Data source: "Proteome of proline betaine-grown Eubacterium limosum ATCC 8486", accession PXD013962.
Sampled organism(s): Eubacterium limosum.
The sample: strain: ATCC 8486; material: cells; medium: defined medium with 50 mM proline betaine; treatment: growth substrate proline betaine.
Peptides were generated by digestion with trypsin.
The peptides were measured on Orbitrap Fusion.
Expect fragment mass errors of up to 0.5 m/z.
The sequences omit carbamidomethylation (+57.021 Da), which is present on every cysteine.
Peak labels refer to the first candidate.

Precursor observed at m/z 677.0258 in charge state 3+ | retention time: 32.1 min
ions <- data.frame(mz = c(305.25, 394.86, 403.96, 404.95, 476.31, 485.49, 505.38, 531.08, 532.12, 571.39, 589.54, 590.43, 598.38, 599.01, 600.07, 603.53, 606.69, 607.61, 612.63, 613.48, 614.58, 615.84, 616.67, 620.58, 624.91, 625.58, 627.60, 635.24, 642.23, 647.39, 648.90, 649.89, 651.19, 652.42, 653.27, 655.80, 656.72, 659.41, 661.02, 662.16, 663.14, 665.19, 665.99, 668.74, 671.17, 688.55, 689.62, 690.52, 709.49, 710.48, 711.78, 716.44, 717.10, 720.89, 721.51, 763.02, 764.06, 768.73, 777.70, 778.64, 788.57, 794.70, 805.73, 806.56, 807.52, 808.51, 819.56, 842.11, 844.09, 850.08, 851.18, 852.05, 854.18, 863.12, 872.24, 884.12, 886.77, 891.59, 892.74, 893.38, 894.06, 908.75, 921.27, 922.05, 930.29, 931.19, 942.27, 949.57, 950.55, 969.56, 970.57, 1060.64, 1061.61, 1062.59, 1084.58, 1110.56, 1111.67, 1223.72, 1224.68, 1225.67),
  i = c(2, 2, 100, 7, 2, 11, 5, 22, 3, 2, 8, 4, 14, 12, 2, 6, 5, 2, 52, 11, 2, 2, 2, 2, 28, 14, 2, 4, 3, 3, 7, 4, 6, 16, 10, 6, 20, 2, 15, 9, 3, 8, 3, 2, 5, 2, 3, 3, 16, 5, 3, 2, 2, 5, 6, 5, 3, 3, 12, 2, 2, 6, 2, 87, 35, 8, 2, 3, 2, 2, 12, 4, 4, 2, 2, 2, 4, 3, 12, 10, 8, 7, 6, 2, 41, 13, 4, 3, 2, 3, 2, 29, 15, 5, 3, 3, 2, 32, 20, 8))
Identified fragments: 305.25 = y3 +GTK; 505.38 = y5 +SI; 652.42 = y6 +F; 709.49 = y7 +G; 806.56 = y8 +P; 403.96 = y8^2+; 969.56 = y9 +Y; 485.49 = y9^2+; 1084.58 = y10 +D; 720.89 = y13^2+ +VEK; 777.70 = y14^2+ +I; 851.18 = y15^2+ +F; 930.29 = y17^2+ +SA; 476.31 = b5; 589.54 = b6 +I; 688.55 = b7 +V; 1060.64 = b10 +EKD; 531.08 = b10^2+; 1223.72 = b11 +Y; 612.63 = b11^2+; 661.02 = b12^2+ +P; 763.02 = b14^2+ +GF; 863.12 = b16^2+ +SI; 891.59 = b17^2+ +G; 590.43 = b6 isotope; 710.48 = y7 isotope; 807.52 = y8 isotope; 970.57 = y9 isotope; 1061.61 = b10 isotope; 1224.68 = b11 isotope
Likeliest peptide: GISAFIVEKDYPGFSIGTK
Estimated confidence: 99%
Modifications: none
Elemental formula: C95H145N21O28
Monoisotopic mass: 2028.0568 Da
Error: -0.6 ppm
Matched intensity: 60%
From protein: Acyl-CoA dehydrogenase (B2M23_01180, A0AAC9W1U1)
Position in protein: 180-198
Taxon: Eubacterium limosum
Measured neutral mass: 2028.056 Da